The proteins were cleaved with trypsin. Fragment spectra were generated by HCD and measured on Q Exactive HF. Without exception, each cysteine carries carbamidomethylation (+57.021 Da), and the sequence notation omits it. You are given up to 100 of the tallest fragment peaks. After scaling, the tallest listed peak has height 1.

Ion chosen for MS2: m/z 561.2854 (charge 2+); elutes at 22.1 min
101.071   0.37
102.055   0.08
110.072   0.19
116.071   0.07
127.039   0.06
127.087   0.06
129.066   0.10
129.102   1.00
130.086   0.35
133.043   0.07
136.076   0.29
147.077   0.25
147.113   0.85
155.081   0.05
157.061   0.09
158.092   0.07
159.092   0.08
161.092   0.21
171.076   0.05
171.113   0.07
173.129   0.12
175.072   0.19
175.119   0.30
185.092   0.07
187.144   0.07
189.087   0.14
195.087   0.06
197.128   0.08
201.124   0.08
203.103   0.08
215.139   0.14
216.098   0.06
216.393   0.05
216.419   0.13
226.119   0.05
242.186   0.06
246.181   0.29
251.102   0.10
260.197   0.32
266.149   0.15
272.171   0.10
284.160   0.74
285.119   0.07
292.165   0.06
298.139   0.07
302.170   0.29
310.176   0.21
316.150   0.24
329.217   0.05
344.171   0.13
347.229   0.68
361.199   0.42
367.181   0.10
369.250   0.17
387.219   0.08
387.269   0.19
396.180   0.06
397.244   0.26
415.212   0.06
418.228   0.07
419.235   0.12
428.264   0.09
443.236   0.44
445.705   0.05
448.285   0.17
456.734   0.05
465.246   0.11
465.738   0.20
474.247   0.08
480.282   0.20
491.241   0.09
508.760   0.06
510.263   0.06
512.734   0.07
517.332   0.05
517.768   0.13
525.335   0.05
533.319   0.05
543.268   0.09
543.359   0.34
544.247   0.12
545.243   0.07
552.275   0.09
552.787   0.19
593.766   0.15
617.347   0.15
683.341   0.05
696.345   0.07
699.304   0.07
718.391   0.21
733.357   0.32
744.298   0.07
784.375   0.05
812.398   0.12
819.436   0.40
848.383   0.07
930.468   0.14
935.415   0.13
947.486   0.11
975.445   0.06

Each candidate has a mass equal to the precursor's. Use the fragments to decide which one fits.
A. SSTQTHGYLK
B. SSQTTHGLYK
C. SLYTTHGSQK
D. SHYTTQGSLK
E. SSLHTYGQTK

Answer: B

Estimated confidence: near certain, 99%
Labelled peaks:
m/z 101.071: imm. Q
m/z 110.072: imm. H
m/z 129.102: y1-H2O
m/z 130.086: y1-NH3
m/z 136.076: imm. Y
m/z 147.077: a2
m/z 147.113: y1
m/z 157.061: b2-H2O
m/z 175.072: b2
m/z 285.119: b3-H2O
m/z 292.165: y2-H2O
m/z 310.176: y2
m/z 465.246: y8-H2O(2+)
m/z 465.738: y8-NH3(2+)
m/z 474.247: y8(2+)
m/z 480.282: y4
m/z 508.760: y9-H2O(2+)
m/z 517.768: y9(2+)
m/z 552.275: p-H2O(2+)
m/z 617.347: y5
m/z 699.304: b7
m/z 718.391: y6
m/z 812.398: b8
m/z 819.436: y7
m/z 930.468: y8-NH3
m/z 947.486: y8
m/z 975.445: b9